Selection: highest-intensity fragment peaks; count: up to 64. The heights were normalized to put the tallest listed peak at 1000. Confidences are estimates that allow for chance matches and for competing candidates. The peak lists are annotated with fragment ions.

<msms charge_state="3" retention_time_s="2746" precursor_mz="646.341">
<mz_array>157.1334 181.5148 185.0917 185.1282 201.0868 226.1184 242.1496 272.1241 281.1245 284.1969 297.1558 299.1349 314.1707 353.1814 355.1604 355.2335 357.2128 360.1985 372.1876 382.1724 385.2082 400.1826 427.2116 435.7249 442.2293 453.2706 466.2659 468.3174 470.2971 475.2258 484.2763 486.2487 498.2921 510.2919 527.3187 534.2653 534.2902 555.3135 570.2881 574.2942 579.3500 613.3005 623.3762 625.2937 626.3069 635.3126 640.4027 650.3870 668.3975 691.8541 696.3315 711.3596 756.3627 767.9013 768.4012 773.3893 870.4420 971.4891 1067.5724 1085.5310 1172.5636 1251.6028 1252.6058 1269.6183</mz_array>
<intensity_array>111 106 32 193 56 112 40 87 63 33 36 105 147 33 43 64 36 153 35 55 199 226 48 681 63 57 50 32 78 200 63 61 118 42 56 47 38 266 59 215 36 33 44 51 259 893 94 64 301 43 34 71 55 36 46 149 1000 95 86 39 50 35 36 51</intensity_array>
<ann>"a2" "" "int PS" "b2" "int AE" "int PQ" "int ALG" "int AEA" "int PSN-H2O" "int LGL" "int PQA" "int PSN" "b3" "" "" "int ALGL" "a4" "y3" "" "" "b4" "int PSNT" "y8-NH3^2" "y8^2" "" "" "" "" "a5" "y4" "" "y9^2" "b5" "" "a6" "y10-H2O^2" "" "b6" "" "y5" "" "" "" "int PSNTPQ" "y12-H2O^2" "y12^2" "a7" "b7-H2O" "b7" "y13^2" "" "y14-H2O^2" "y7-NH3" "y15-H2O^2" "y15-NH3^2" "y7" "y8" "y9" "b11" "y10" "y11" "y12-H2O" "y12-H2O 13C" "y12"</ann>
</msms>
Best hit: LAEALGLPSNTPQAVDNAR [99%]
Modifications: none; Intensity explained: 89%; Cleavages seen: 14 of 18; Source protein: ATP-grasp domain-containing protein (CHLRE_13g582800v5, A0A2K3D0I5); Species: Chlamydomonas reinhardtii

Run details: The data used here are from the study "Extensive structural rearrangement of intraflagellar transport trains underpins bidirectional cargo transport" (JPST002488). Source organism: Chlamydomonas reinhardtii. Sample details: strain: CC-4422 (dhc1b-3, mt+); genotype: dhc1b-3 temperature-sensitive dynein-2 heavy chain mutant; material: cilia; treatment: 34 °C for 10 hours, in situ DSSO cross-linking; medium: Tris-acetate-phosphate (TAP); extract: DSSO cross-linked peptides, size exclusion chromatography fraction; fraction: SEC C4. Protein digestion was performed with trypsin. Spectra from Orbitrap Eclipse.